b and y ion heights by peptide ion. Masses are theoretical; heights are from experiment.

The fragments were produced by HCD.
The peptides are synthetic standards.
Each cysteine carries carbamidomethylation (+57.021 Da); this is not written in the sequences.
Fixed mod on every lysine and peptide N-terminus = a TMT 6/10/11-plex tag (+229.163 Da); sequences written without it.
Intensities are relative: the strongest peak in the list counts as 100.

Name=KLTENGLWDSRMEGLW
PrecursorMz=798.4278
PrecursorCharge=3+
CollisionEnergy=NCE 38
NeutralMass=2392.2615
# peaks
205.097(34) <y_1>
294.218(19) <b_1(2+)>
318.181(7) <y_2>
350.760(20) <b_2(2+)>
401.284(29) <b_3(2+)>
465.805(40) <b_4(2+)>
522.826(44) <b_5(2+)>
551.337(84) <b_6(2+)>
587.428(13) <b_1>
607.879(52) <b_7(2+)>
700.919(16) <b_8(2+)>
758.432(71) <b_9(2+)>
801.560(4) <b_3>
801.948(4) <b_10(2+)>
878.419(100) <y_7>
930.602(6) <b_4>
993.446(22) <y_8>
1010.040(6) <b_13(2+)>
1038.551(9) <b_14(2+)>
1044.645(5) <b_5>
1095.093(5) <b_15(2+)>
1101.667(9) <b_6>
1179.525(28) <y_9>
1214.751(7) <b_7>
1292.609(5) <y_10>
1349.631(10) <y_11>
1463.674(8) <y_12>
1592.716(3) <y_13>

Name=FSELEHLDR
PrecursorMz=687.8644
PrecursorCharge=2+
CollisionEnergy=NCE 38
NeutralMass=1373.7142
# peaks
175.119(100) <y_1>
290.146(6) <y_2>
377.239(15) <b_1>
403.230(6) <y_3>
464.271(9) <b_2>
486.753(26) <b_6(2+)>
540.289(34) <y_4>
543.295(5) <b_7(2+)>
593.313(32) <b_3>
600.809(15) <b_8(2+)>
669.331(3) <y_5>
706.397(21) <b_4>
782.416(15) <y_6>
835.440(68) <b_5>
911.458(6) <y_7>
972.499(8) <b_6>
998.490(15) <y_8>
1200.610(24) <b_8>

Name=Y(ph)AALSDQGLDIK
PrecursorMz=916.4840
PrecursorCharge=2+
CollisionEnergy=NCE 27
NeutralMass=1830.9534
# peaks
376.276(55) <y_1>
473.200(20) <b_1>
489.360(100) <y_2>
544.237(14) <b_2>
604.387(21) <y_3>
615.274(18) <b_3>
717.471(4) <y_4>
728.358(27) <b_4>
774.492(16) <y_5>
815.390(8) <b_5>
902.551(47) <y_6>
930.417(73) <b_6>
1017.578(12) <y_7>
1058.476(10) <b_7>
1104.610(19) <y_8>
1217.694(9) <y_9>
1228.581(8) <b_9>
1288.731(9) <y_10>
1343.608(51) <b_10>
1359.768(9) <y_11>
1456.692(17) <b_11>

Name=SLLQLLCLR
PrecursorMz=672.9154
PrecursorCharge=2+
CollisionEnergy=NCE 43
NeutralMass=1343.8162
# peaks
175.119(54) <y_1>
288.203(13) <y_2>
317.202(38) <b_1>
430.286(37) <b_2>
448.234(11) <y_3>
543.370(57) <b_3>
561.318(10) <y_4>
671.429(100) <b_4>
674.402(7) <y_5>
784.513(49) <b_5>
802.460(7) <y_6>
897.597(13) <b_6>
915.544(15) <y_7>
1028.629(11) <y_8>
1170.712(8) <b_8>